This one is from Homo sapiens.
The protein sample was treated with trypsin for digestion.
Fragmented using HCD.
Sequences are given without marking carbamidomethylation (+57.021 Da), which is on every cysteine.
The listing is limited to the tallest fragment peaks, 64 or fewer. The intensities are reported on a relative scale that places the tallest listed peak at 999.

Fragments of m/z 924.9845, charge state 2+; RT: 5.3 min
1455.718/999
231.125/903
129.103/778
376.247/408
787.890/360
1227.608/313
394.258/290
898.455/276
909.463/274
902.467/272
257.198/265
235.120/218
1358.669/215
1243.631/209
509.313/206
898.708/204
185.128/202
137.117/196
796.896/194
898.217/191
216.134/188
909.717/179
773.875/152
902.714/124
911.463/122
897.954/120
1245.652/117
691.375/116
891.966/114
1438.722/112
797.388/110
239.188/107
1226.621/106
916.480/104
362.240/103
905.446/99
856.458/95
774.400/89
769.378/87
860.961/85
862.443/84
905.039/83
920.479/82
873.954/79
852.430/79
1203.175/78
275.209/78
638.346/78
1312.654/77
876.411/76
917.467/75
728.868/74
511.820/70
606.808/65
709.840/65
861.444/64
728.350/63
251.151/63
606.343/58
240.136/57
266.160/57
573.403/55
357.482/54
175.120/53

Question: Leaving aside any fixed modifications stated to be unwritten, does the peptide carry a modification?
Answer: Negative.

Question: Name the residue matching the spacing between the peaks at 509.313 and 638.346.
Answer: The interval measures 129.033 and matches glutamate (E), residue mass 129.043.

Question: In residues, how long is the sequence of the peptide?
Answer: Its length is 16 residues.

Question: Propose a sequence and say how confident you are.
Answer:
- KKHPDSSVNFAEFSKK [0.99]

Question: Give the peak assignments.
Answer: 129.103 (y1-H2O), 239.188 (b2-H2O), 257.198 (b2), 275.209 (y2), 362.240 (y3), 376.247 (b3-H2O), 394.258 (b3), 509.313 (y4), 606.343 (b5), 638.346 (y5), 691.375 (y6-H2O), 728.350 (y13²⁺), 787.890 (b14²⁺), 796.896 (y14²⁺), 852.430 (y15-NH3²⁺), 856.458 (y7), 861.444 (b8-H2O), 862.443 (b8-NH3), 916.480 (parent-NH3²⁺), 1226.621 (y11-NH3), 1243.631 (y11), 1358.669 (y12), 1455.718 (y13)

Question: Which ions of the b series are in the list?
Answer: b2, b3, b5 and b14.

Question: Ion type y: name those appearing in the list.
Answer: y2, y3, y4, y5, y7, y11, y12, y13 and y14.

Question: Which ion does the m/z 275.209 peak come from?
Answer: The signal at m/z 275.209 is annotated y2: the last 2 residues (KK), charge 1+.